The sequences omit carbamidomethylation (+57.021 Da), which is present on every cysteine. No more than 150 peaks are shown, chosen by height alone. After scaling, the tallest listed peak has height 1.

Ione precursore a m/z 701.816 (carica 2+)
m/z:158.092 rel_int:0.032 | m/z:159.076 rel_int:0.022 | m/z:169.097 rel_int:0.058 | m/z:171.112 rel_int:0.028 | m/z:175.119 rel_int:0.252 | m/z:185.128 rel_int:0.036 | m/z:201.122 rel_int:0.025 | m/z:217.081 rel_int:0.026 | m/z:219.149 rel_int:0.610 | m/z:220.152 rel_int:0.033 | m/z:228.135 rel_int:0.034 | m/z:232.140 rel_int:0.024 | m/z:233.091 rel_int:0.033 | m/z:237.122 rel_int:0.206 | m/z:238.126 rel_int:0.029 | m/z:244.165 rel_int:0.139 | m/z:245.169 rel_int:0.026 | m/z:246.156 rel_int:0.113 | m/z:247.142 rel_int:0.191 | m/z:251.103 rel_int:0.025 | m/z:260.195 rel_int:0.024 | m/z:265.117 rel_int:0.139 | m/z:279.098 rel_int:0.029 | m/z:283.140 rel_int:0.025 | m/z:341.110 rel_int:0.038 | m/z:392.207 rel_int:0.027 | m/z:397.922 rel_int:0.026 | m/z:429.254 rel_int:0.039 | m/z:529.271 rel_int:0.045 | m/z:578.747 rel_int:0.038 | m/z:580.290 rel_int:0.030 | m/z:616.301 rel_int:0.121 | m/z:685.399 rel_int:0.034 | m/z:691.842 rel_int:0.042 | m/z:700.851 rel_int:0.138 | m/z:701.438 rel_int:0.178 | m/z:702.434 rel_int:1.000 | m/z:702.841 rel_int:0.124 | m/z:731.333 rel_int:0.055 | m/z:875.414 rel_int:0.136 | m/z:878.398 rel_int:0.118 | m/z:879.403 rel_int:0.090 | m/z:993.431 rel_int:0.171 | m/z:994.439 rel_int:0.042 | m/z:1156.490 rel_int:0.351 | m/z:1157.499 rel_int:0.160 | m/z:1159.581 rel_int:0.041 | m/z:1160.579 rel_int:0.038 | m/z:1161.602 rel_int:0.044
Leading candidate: FVYDFDSHSSAK
Estimated confidence: near certain, 99%
Formula: C64H87N15O21; Monoisotopic mass: 1401.6201 Da; Share of listed intensity explained: 41%; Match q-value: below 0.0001; Protein: Uncharacterized protein (SPO1220, Q5LU38); Residues: 34-45; Protein's organism: Ruegeria pomeroyi; Observed mass: 1401.617 Da; Order not fixed by the main ion series: F1-V2, S9-K12
Matched peaks: internal-SA at 159.076 | y(2)-NH3 at 201.122 | a(2) at 219.149 | a(2) 13C at 220.152 | b(2) at 247.142 | internal-YD-CO at 251.103 | internal-YD at 279.098 | y(4) at 392.207 | y(5) at 529.271 | y(10)++ at 578.747 | y(6) at 616.301 | y(7) at 731.333 | y(8) at 878.398 | y(8) 13C at 879.403 | y(9) at 993.431 | y(9) 13C at 994.439 | y(10) at 1156.490 | y(10) 13C at 1157.499

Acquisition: The study covers Alteromonas macleodii and Ruegeria pomeroyi DSS-3. Digested with trypsin. MS used: Orbitrap Fusion.